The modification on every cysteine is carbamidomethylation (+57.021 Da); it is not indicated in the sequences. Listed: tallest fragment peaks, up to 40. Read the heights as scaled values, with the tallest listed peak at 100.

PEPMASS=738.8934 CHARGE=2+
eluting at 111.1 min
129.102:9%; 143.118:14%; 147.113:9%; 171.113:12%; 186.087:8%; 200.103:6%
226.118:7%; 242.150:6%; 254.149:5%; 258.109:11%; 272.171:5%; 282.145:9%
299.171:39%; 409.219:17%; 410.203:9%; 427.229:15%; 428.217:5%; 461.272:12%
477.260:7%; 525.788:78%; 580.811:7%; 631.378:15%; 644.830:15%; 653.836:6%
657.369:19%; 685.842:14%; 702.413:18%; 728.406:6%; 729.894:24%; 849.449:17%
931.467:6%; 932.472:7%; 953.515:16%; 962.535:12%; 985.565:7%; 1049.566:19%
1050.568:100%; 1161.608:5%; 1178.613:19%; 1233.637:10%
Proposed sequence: VAQESLM(ox)AGLSQVK, very strong, 99%
Modifications: oxidation on M7; Share of listed intensity explained: 43%; Bond coverage: 9 of 13; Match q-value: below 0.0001; Neutral mass: 1475.772 Da; Stretches of unproven order: V1-A2, G9-L10, S11-V13
Peak annotations: 129.102 [y1-H2O], 143.118 [a2], 147.113 [y1], 171.113 [b2], 200.103 [internal AQ], 242.150 [internal AGL], 258.109 [internal QE], 282.145 [b3-NH3], 299.171 [b3], 410.203 [b4-H2O], 428.217 [b4], 461.272 [y4], 631.378 [y6], 644.830 [y12-H2O++], 653.836 [y12++], 702.413 [y7], 849.449 [y8], 962.535 [y9], 985.565 [y10-CH4SO], 1049.566 [y10], 1178.613 [y11]

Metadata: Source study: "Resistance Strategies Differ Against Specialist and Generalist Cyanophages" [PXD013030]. Recorded for this sample: organism: Synechococcus; treatment: cyanophage infection. Proteolysis was carried out with trypsin. Setup: Q Exactive, HCD.